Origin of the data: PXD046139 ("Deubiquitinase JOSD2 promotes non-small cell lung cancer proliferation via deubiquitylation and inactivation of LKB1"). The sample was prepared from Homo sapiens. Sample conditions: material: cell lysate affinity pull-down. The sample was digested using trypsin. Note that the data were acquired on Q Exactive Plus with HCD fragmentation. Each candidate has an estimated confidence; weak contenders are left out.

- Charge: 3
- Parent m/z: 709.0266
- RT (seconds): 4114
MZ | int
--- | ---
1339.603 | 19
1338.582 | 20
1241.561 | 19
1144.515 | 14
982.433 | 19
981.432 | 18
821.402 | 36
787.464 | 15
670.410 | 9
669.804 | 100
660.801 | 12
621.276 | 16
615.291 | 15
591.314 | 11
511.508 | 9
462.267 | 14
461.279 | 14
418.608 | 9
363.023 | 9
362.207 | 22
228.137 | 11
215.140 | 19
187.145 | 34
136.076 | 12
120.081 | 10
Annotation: 120.081 (F immonium), 136.076 (Y immonium), 187.145 (a2), 215.140 (b2), 228.137 (int(LN)), 362.207 (b3), 461.279 (b4), 462.267 (y4), 591.314 (y5), 621.276 (y10 2+), 660.801 (y11-H2O 2+), 669.804 (y11 2+), 787.464 (b7), 821.402 (y7), 981.432 (y8), 982.433 (y8 isotope), 1144.515 (y9), 1241.561 (y10), 1338.582 (y11)
Assignment: TLFVLNVPPYC[Carbamidomethyl]TEESLSR [confident]
Modified residues: carbamidomethylation on C11
Molecular formula: C95H149N23O30S
Calculated mass: 2124.0561 Da
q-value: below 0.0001
Species: Homo sapiens